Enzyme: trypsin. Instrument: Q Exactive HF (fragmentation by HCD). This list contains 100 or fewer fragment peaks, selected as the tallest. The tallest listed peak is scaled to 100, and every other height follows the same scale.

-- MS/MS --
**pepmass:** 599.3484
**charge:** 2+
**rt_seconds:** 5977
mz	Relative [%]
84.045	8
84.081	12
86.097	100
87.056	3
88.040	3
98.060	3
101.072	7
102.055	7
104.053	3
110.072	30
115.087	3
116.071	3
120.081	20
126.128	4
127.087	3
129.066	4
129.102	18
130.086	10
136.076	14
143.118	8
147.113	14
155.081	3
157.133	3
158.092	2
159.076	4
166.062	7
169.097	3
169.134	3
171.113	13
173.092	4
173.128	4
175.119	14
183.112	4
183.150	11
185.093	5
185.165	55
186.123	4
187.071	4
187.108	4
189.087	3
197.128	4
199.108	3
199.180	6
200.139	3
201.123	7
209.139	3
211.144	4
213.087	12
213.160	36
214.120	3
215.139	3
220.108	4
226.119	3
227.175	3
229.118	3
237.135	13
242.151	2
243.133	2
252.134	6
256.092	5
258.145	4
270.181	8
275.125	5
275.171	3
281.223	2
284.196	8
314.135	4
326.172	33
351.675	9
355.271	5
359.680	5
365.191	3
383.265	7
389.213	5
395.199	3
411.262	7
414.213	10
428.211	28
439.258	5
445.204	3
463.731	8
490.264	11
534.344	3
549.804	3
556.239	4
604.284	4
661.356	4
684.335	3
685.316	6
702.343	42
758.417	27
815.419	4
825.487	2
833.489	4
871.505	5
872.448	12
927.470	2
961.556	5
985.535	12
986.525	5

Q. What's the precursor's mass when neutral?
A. Multiplying (m/z − 1.00728) by 2 gives a neutral mass of 1196.682 Da.

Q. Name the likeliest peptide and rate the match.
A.
1) IVLGLPDTNQK: near certain, 99%

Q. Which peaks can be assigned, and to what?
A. 84.045 is Q-NH3 immonium; 84.081 is K-NH3 immonium; 86.097 is L/I immonium; 87.056 is N immonium; 88.040 is D immonium; 101.072 is Q immonium; 129.102 is y(1)-H2O; 130.086 is y(1)-NH3; 143.118 is LG-CO internal; 147.113 is y(1); 171.113 is LG internal; 183.150 is LP-CO internal; 185.093 is PD-CO internal; 185.165 is a(2); 211.144 is LP internal; 213.087 is PD internal; 213.160 is b(2); 258.145 is y(2)-NH3; 270.181 is VLG internal; 275.171 is y(2); 284.196 is LGL internal; 314.135 is PDT internal; 326.172 is LPD internal; 351.675 is y(6)^2; 355.271 is a(4); 383.265 is b(4); 389.213 is y(3); 428.211 is y(8)-NH3^2; 490.264 is y(4); 556.239 is PDTNQ internal; 684.335 is y(6)-H2O; 685.316 is y(6)-NH3; 702.343 is y(6); 815.419 is y(7); 872.448 is y(8); 985.535 is y(9)

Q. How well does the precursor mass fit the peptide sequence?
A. The mass error is +4.8 ppm, as the calculated m/z is 599.3455.

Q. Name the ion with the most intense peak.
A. The peak at m/z 86.097 comes from L/I immonium, that is, the immonium ion of leucine or isoleucine.